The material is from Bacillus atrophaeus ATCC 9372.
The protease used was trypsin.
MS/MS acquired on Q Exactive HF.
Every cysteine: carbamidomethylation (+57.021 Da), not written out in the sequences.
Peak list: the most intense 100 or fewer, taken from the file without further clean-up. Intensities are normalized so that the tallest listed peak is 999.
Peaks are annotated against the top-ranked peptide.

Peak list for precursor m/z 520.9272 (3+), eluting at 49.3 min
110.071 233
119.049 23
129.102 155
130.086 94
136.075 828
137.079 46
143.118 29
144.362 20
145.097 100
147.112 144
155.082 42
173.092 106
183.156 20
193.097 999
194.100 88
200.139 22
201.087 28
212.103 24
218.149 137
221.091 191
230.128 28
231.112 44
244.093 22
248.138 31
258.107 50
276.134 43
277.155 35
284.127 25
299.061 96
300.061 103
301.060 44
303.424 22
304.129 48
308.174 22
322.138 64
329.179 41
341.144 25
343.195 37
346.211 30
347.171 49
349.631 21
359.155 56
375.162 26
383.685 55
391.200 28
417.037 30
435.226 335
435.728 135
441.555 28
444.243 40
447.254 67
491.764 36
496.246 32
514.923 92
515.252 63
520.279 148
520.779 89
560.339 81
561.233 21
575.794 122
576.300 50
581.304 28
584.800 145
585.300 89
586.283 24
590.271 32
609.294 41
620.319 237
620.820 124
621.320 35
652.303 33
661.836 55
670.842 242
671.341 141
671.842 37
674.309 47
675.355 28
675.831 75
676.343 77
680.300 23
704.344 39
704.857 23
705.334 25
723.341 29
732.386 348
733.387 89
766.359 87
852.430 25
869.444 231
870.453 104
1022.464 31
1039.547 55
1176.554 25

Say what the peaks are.
110.071 (H immonium), 129.102 (y1-H2O), 130.086 (y1-NH3), 136.075 (Y immonium), 137.079 (Y immonium M+1), 145.097 (internal TA-CO), 147.112 (y1), 155.082 (internal TA-H2O), 173.092 (internal TA), 193.097 (a2), 194.100 (a2 M+1), 200.139 (y2-H2O), 201.087 (internal AE), 218.149 (y2), 221.091 (b2), 258.107 (internal AEG), 304.129 (b3-H2O), 322.138 (b3), 329.179 (y3-NH3), 343.195 (internal LTQ), 346.211 (y3), 359.155 (internal TAEG), 375.162 (b4-H2O), 435.226 (y8^2), 435.728 (y8^2 M+1), 447.254 (y4), 491.764 (y9^2), 514.923 (p-H2O^3), 515.252 (p-H2O^3 M+1), 560.339 (y5), 561.233 (b6-H2O), 575.794 (y11-H2O^2), 576.300 (y11-H2O^2 M+1), 584.800 (y11^2), 585.300 (y11^2 M+1), 620.319 (y12^2), 620.820 (y12^2 M+1), 621.320 (y12^2 M+2), 661.836 (y13-H2O^2), 670.842 (y13^2), 671.341 (y13^2 M+1), 671.842 (y13^2 M+2), 674.309 (b7-H2O), 732.386 (y7), 733.387 (y7 M+1), 869.444 (y8), 870.453 (y8 M+1), 1039.547 (y10)

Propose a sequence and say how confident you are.
1. GYTAEGIHGDLTQAK, 0.99

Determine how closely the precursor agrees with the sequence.
That is an error of +1.1 ppm, since the calculated m/z is 520.9266.

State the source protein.
DEAD-box ATP-dependent RNA helicase CshA (cshA, A0ABM5M4I0), residues 265 to 279.

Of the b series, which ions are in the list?
b2 and b3.